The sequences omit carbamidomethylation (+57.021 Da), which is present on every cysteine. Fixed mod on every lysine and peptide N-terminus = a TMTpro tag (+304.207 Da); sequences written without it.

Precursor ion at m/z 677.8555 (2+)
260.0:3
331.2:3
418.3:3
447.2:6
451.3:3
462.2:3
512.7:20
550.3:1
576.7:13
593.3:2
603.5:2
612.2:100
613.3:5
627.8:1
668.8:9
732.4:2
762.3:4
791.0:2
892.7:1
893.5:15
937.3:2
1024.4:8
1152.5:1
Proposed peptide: ISADAMMQAL - very high
Modified residues: only the fixed ones
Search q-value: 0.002
Protein: Troponin I, cardiac muscle (TNNI3, P19429)
Position in protein: 149-158
Organism: Homo sapiens
Measured neutral mass: 1353.696 Da
Specificity: one end was not made by the enzyme
Order not fixed by the main ion series: S2-M6, A9-L10
Ion assignments: y3 = 331.2, y4 = 462.2, y9 = 937.3, b1 = 418.3, b6 = 893.5, b7 = 1024.4, b8 = 1152.5, precursor-H2O^2 = 668.8

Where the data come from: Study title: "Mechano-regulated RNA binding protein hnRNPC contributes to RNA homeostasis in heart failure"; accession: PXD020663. The biological source of the sample is Homo sapiens. Protease: trypsin. Spectra were acquired by CID fragmentation; the instrument was Orbitrap Fusion Lumos. Fragments were measured at unit resolution, so match them within 0.5 m/z.